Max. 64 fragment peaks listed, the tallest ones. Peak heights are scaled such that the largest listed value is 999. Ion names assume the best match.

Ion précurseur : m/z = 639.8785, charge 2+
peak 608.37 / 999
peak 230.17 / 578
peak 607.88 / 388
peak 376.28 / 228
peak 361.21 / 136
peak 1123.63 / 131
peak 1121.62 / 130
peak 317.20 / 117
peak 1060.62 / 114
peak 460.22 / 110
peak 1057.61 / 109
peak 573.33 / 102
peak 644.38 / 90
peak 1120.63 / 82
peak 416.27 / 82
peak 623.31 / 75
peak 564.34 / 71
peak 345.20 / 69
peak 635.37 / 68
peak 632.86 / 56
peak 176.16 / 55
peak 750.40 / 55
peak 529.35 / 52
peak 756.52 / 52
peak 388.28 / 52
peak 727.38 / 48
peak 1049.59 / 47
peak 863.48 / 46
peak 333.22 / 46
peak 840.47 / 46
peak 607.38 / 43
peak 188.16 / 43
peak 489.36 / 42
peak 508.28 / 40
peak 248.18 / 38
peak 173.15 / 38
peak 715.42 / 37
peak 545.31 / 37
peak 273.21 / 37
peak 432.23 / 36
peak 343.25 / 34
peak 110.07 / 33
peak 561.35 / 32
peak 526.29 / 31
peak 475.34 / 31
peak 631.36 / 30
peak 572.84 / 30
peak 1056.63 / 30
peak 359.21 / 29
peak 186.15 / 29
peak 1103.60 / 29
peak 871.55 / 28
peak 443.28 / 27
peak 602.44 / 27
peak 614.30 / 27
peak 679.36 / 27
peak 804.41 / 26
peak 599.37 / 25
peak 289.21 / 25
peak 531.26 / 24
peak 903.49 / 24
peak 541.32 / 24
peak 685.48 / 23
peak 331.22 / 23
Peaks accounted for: y1 +K[TMT6plex] = 376.28 | y2 +V = 475.34 | y3 +C[Carbamidomethyl] = 635.37 | y4 +D = 750.40 | y5 +I = 863.48 | b1 +[TMT6plex]-S = 317.20 | b2 +V = 416.27 | b3 +I = 529.35 | b4 +D = 644.38 | b5 +C[Carbamidomethyl] = 804.41 | b6 +V = 903.49 | a1 = 289.21 | a2 = 388.28 | precursor-NH3++ = 631.36 | whole tag = 230.17
Interpretation: [TMT6plex]-SVIDC[Carbamidomethyl]VK[TMT6plex]
Est. probability: 0.99
Mods: a TMT 6/10/11-plex tag on the N-terminus, carbamidomethylation on C5 and a TMT 6/10/11-plex tag on K7
Calculated monoisotopic mass: 1277.7419 Da
Mass error: +0.4 ppm
Explained intensity: 28%
Bond coverage: 6 of 6
Order not shown by the fragments: none

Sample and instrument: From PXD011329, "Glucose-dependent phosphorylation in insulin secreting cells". Sample species: Rattus norvegicus. Sample conditions: strain: INS-1E; material: cell lysate; medium: Krebs-Ringer bicarbonate HEPES buffer; multiplexed conditions: high glucose 16.7 mM and low glucose 2.5 mM at 5, 30 and 60 min. The enzyme used for digestion was trypsin. What were the spectra measured on? LTQ Orbitrap Elite.